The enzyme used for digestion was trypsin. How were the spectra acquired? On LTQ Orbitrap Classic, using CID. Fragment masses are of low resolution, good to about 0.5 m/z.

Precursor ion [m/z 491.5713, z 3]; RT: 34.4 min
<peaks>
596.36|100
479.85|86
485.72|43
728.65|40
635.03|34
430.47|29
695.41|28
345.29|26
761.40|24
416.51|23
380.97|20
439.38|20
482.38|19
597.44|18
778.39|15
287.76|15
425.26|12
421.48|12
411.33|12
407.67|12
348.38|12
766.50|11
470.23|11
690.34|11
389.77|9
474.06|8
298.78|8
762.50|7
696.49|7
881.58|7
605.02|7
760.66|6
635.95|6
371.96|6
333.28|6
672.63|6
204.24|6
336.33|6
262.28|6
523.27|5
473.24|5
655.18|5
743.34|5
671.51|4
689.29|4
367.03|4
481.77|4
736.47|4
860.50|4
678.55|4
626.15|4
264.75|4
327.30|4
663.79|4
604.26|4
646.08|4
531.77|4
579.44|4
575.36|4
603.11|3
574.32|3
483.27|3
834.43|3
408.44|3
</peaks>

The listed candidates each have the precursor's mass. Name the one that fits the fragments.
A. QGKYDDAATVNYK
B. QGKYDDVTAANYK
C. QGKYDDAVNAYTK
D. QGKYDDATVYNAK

The answer is C, QGKYDDAVNAYTK. Ion types: b and y; matched: 11 for A, 4 for B, 14 for C and 8 for D.

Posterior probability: 99%
Fragment ions:
* 345.29 = b(6)-H2O++
* 348.38 = y(6)++
* 380.97 = b(7)-H2O++
* 389.77 = b(7)++
* 411.33 = y(3)
* 439.38 = b(8)++
* 482.38 = y(4)
* 483.27 = y(4) M+1
* 485.72 = p-H2O+++
* 531.77 = b(10)++
* 574.32 = b(5)-H2O
* 575.36 = b(5)-NH3
* 596.36 = y(5)
* 597.44 = y(5) M+1
* 690.34 = b(6)-NH3
* 695.41 = y(6)
* 696.49 = y(6) M+1
* 761.40 = b(7)-NH3
* 762.50 = b(7)-NH3 M+1
* 766.50 = y(7)
* 778.39 = b(7)
* 881.58 = y(8)